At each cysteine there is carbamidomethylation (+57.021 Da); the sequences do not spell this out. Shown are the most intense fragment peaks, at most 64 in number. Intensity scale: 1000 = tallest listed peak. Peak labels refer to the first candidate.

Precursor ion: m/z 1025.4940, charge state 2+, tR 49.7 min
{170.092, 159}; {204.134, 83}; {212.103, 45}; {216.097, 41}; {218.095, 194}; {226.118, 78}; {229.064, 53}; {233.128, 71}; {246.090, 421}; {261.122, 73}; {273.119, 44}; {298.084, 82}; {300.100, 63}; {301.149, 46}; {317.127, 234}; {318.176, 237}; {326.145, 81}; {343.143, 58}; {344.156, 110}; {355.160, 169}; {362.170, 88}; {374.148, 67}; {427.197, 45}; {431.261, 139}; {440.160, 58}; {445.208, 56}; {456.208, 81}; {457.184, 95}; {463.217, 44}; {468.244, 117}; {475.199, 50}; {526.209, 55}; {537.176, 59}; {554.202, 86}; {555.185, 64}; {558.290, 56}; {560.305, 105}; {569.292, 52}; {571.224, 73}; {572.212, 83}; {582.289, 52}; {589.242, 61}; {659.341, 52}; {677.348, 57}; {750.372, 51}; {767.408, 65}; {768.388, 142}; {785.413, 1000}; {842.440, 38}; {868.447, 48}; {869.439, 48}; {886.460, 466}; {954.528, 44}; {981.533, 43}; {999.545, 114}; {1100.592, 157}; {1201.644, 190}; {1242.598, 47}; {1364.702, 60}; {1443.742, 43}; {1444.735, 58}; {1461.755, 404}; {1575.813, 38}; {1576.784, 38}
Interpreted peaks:
204.134,y2 +GK
318.176,y3 +N
431.261,y4 +I
560.305,y5 +E
785.413,y7 +PQ
886.460,y8 +T
999.545,y9 +I
1100.592,y10 +T
1201.644,y11 +T
1364.702,y12 +Y
1461.755,y13 +P
246.090,b2 +NM
317.127,b3 +A
374.148,b4 +G
475.199,b5 +T
589.242,b6 +N
301.149,y3-NH3
767.408,y7-H2O
768.388,y7-NH3
868.447,y8-H2O
869.439,y8-NH3
981.533,y9-H2O
1443.742,y13-H2O
1444.735,y13-NH3
229.064,b2-NH3
300.100,b3-NH3
457.184,b5-H2O
571.224,b6-H2O
572.212,b6-NH3
218.095,a2
212.103,internal-NP
216.097,internal-TN
226.118,internal-PQ
233.128,internal-PY-CO
261.122,internal-PY
273.119,internal-GTN
344.156,internal-AGTN
355.160,internal-PQE
362.170,internal-PYT
456.208,internal-TPQE
463.217,internal-PYTT
468.244,internal-PQEI
582.289,internal-PQEIN
677.348,internal-PYTTIT
Best hit: NMAGTNPYTTITPQEINGK (0.99)
Modifications: none
Elemental formula: C87H140N24O31S
Calculated monoisotopic mass: 2048.9837 Da
Precursor mass error: -5.0 ppm
Share of listed intensity explained: 83%
Bonds covered: 15 of 18
From protein: Alpha-actinin-1 (ACTN1, P12814)
Protein positions: 585-603
Organism: Homo sapiens
Observed mass: 2048.973 Da

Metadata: The biological material was derived from Homo sapiens. Conditions of this sample: clinical group: rheumatoid arthritis; material: CD14+ monocytes; treatment: tocilizumab; time: 4 months; method: LC-MS/MS Q Exactive. Note that fragmentation was by HCD.